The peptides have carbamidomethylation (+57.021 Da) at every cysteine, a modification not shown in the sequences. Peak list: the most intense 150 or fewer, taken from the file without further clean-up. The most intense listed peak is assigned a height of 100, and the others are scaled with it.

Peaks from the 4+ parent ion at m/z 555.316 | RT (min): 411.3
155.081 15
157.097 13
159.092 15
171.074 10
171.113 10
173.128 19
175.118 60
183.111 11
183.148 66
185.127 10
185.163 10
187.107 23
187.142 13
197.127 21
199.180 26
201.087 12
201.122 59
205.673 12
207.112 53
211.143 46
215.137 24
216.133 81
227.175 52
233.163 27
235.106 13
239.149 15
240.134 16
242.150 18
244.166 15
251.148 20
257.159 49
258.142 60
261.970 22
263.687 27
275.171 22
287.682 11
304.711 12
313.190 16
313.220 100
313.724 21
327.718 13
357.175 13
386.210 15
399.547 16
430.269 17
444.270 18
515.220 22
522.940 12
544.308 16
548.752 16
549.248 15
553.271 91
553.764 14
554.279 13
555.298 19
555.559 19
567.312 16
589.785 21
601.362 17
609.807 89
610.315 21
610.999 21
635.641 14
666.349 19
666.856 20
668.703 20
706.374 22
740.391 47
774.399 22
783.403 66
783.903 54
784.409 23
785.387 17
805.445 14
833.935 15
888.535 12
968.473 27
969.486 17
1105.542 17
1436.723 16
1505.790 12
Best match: SKKPLVSFILHGHDAEAIQK [very strong, 99%]
PTMs: none
Formula: C101H164N28O28
Matched intensity: 34%
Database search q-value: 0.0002
Protein match: Thioredoxin domain-containing protein (TRIADDRAFT_60230, B3S7N1)
Residues whose order the peaks leave open: S1-K2, K3-V6, S7-F8, G12-H13, D14-A15, E16-A17, Q19-K20
What each peak is:
216.133  b(2)
257.159  y(2)-H2O
258.142  y(2)-NH3
275.171  y(2)
444.270  b(8)^2+
544.308  b(15)^3+
553.271  y(10)^2+
609.807  y(11)^2+
610.315  y(11)^2+ isotope
610.999  b(17)^3+
666.349  y(12)^2+
666.856  y(12)^2+ isotope
774.399  y(7)
783.403  y(14)^2+
783.903  y(14)^2+ isotope
784.409  y(14)^2+ 2nd isotope
968.473  y(9)
1105.542  y(10)

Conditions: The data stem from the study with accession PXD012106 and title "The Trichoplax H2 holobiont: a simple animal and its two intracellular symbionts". Sample species: Trichoplax sp. H2. Recorded for this sample: material: whole animals. Proteins were digested with trypsin. Instrument: Q Exactive (fragmentation by HCD).